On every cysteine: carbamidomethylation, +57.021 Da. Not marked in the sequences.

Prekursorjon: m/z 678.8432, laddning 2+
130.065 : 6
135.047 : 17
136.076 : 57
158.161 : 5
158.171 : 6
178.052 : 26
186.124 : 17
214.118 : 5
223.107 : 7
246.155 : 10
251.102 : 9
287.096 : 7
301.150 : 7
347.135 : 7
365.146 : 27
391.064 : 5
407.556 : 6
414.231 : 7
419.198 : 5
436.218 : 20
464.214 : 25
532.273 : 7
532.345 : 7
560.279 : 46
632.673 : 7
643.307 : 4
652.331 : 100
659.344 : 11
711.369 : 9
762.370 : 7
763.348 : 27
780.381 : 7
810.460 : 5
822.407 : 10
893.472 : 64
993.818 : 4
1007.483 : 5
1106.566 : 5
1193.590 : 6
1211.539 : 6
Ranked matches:
* YSNVIQPSSFSK	90%
Elemental formula: C61H93N15O20 | Monoisotopic mass: 1355.6721 Da | Precursor mass error: -0.2 ppm | Matched intensity: 66% | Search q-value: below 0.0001 | From protein: Nucleoporin NUP42 (NUP42, O15504) | Position in protein: 54-65 | Order taken from the database: Y1-S2, P7-K12
Matched peaks: immonium Y at 136.076, internal-NV-CO at 186.124, internal-NV at 214.118, a2 at 223.107, b2 at 251.102, internal-SNV at 301.150, b3-H2O at 347.135, b3 at 365.146, a4 at 436.218, b4 at 464.214, b5-NH3 at 560.279, y6 at 652.331, y7-H2O at 762.370, y7 at 780.381, y8 at 893.472

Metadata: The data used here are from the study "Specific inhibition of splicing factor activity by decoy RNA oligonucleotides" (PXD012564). The material is from Homo sapiens. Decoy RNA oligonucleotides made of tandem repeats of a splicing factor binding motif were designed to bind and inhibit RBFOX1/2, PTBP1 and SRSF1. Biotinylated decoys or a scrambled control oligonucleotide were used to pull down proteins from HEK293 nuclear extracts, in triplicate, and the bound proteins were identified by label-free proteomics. Conditions of this sample: strain: HEK293; material: nuclear extract; extract: biotinylated RNA oligonucleotide pull-down. enzyme=trypsin. What were the spectra measured on? Q Exactive. Fragments with a clear isotope pattern were recalculated as singly charged ions.